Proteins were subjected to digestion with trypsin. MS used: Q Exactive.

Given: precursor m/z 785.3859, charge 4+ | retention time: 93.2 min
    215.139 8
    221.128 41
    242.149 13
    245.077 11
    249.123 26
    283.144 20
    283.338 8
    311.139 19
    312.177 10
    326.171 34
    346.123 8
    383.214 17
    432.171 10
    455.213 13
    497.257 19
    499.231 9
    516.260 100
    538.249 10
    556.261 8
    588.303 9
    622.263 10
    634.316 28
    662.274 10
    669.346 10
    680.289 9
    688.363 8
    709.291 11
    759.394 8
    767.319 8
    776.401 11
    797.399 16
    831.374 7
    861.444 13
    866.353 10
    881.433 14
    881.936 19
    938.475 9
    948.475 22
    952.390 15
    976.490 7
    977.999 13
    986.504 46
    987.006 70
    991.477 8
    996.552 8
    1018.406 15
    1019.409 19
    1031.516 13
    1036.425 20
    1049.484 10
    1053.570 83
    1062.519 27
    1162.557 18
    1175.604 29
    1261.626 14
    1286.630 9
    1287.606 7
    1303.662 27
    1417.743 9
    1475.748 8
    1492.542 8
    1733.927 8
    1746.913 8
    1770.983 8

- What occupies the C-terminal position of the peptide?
  The residue is arginine (R).

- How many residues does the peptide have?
  Residue count: 28.

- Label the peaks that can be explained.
  221.128 → a2
249.123 → b2
312.177 → y2
326.171 → internal PID
346.123 → internal DET
383.214 → y3
432.171 → internal TTND
455.213 → internal PIDE
497.257 → y4
556.261 → internal PIDET
588.303 → y10 2+
634.316 → y5
662.274 → b6-H2O
669.346 → internal PIDETL
680.289 → b6
759.394 → y13 2+
861.444 → y7
866.353 → b8
881.433 → y15 2+
881.936 → y15 2+ isotope
948.475 → y8
986.504 → y17 2+
987.006 → y17 2+ isotope
1036.425 → b10-H2O
1062.519 → y9
1175.604 → y10
1286.630 → y11-NH3
1303.662 → y11

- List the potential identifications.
  TFTTNDADTSIPIDETLQLNSNLHNAHR
Est. probability: 99%
Alternative assignments: -